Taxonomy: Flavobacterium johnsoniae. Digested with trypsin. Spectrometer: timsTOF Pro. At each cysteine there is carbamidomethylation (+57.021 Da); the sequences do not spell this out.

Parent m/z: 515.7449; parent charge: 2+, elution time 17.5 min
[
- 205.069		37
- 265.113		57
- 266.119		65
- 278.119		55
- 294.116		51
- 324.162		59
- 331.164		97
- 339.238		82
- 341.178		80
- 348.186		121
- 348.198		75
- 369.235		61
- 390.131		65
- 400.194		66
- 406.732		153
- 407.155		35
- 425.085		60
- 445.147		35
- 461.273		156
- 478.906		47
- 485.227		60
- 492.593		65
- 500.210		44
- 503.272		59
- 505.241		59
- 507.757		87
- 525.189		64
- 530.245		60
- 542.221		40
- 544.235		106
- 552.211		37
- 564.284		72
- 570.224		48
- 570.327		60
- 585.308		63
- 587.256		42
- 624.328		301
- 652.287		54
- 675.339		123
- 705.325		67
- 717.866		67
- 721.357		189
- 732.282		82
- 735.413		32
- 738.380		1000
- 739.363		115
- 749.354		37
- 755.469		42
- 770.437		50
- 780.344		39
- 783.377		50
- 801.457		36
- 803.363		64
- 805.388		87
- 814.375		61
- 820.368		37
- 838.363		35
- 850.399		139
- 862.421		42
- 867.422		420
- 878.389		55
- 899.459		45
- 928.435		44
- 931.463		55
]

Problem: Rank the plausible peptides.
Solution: YENYINSK
Conf.: 0.99

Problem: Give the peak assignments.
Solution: 331.16 y3-17, 348.19 y3, 390.13 b3-17, 407.16 b3, 461.27 y4, 505.24 internal NYIN, 552.21 b4-18, 570.22 b4, 624.33 y5, 721.36 y6-17, 738.38 y6, 850.40 y7-17, 867.42 y7

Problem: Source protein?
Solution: UDP-N-acetylmuramoylalanine--D-glutamate ligase (murD, A5FIY1), residues 189 to 196.

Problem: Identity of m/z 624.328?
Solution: m/z 624.328 is identified as y5, representing the last 5 residues (YINSK), charge 1+.

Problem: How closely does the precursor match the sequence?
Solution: The calculated m/z is 515.7456, so the error is -1.4 ppm.